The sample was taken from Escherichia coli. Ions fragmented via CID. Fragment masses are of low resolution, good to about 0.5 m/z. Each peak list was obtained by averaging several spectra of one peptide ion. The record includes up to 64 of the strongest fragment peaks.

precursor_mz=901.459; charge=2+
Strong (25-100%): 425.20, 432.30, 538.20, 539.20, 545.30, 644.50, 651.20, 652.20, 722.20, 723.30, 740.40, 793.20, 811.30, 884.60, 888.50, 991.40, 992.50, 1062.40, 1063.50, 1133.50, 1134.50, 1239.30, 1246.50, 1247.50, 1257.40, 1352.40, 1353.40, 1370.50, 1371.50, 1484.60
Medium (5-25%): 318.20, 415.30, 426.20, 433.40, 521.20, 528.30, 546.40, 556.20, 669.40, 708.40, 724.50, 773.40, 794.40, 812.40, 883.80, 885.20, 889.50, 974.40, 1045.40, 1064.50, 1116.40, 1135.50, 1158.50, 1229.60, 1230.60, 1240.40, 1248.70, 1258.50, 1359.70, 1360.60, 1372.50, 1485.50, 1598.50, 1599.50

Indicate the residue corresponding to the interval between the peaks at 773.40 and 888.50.
A difference of 115.10 is observed; it matches aspartate (D), residue mass 115.03.

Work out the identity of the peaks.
[(318.20, "y3"), (415.30, "a5 or y4-NH3"), (425.20, "b5-H2O"), (432.30, "y4"), (433.40, "y4 13C"), (528.30, "a6 or y5-NH3"), (538.20, "b6-H2O"), (545.30, "y5"), (546.40, "y5 13C"), (556.20, "b6"), (644.50, "y6"), (651.20, "b7-H2O"), (652.20, "b7-NH3"), (669.40, "b7"), (722.20, "b8-H2O"), (740.40, "b8"), (773.40, "y7"), (811.30, "b9"), (812.40, "b9 13C"), (888.50, "y8"), (889.50, "y8 13C"), (974.40, "y9-NH3"), (991.40, "y9"), (992.50, "y9 13C"), (1045.40, "y10-NH3"), (1062.40, "y10"), (1063.50, "y10 13C"), (1116.40, "y11-NH3"), (1133.50, "y11"), (1134.50, "y11 13C"), (1158.50, "b12"), (1229.60, "y12-NH3 or a13"), (1246.50, "y12"), (1247.50, "y12 13C"), (1257.40, "b13"), (1258.50, "b13 13C"), (1359.70, "y13"), (1360.60, "y13 13C"), (1370.50, "b14"), (1371.50, "b14 13C"), (1484.60, "b15"), (1485.50, "b15 13C")]

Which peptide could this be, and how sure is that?
SVANAIIAACDEVLNNGK
Estimated confidence: very strong
Other possibilities: none close